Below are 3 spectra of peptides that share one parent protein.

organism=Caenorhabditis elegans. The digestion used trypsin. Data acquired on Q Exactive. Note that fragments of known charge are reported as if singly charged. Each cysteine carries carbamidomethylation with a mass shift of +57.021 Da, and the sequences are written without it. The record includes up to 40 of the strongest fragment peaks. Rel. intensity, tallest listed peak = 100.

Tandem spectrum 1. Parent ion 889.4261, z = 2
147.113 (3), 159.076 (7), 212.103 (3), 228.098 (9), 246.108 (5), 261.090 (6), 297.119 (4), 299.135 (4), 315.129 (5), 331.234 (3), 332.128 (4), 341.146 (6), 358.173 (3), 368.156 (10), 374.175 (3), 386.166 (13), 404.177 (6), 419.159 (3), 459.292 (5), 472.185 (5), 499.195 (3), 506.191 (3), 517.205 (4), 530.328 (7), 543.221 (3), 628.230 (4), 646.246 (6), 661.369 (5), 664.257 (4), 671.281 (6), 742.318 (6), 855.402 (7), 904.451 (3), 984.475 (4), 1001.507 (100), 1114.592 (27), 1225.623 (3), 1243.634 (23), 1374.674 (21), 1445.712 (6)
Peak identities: 147.113 y1, 331.234 y3, 459.292 y4, 530.328 y5, 661.369 y6, 904.451 y8, 1001.507 y9, 1114.592 y10, 1243.634 y11, 1374.674 y12, 1445.712 y13, 159.076 b2, 246.108 b3, 404.177 b5, 664.257 b7, 984.475 y9-NH3, 1225.623 y11-H2O, 228.098 b3-H2O, 315.129 b4-H2O, 386.166 b5-H2O, 517.205 b6-H2O, 646.246 b7-H2O, 212.103 PN internal, 261.090 ME internal, 332.128 AME internal, 341.146 PNE internal, 374.175 MEL internal, 419.159 SAME internal, 472.185 PNEM internal, 543.221 PNEMA internal, 671.281 PNEMAQ internal
Match: SASSAMELPNEMAQALK
Confidence: 0.99
Not ruled out: none

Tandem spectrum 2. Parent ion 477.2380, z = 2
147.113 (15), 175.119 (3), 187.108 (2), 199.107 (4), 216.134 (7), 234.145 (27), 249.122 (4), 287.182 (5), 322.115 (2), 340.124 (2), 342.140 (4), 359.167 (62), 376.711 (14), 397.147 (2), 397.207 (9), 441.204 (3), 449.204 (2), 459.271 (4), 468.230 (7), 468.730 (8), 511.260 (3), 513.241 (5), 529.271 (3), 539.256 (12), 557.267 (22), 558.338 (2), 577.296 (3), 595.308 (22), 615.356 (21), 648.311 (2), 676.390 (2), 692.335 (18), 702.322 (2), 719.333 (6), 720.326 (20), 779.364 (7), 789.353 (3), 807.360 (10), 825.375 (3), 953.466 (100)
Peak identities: 147.113 y1, 234.145 y2, 397.207 y3, 595.308 y5, 359.167 b3, 557.267 b5, 720.326 b6, 807.360 b7, 216.134 y2-H2O, 577.296 y5-H2O, 342.140 b3-NH3, 539.256 b5-H2O, 702.322 b6-H2O, 789.353 b7-H2O, 529.271 a5, 692.335 a6, 779.364 a7, 468.230 prec-H2O++, 953.466 prec, 199.107 PT internal, 449.204 PTYS internal, 468.730 prec-H2O++ isotope
Match: RSDPTYSK
Confidence: 0.99
Not ruled out: none

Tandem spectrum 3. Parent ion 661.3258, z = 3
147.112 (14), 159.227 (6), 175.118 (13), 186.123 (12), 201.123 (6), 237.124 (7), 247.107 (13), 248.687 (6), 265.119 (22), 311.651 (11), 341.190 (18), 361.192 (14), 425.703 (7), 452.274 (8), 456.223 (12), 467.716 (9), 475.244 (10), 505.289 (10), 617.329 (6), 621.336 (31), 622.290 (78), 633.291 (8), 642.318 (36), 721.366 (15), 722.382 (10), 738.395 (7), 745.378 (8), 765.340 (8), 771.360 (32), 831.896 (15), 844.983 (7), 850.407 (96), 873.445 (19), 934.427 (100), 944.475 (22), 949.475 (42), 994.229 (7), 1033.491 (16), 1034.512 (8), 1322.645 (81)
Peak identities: 147.112 y1, 341.190 y3, 456.223 y4, 642.318 y6, 771.360 y7, 934.427 y8, 467.716 y8++, 1033.491 y9, 622.290 b5, 311.651 b5++, 721.366 b6, 361.192 b6++, 850.407 b7, 425.703 b7++, 949.475 b8, 475.244 b8++, 1322.645 b11-H2O
Match: HQINEVEVVYESVDGHK
Confidence: 0.99
Not ruled out: none

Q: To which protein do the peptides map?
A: Acetyl-CoA carboxylase (pod-2, H2L0M0).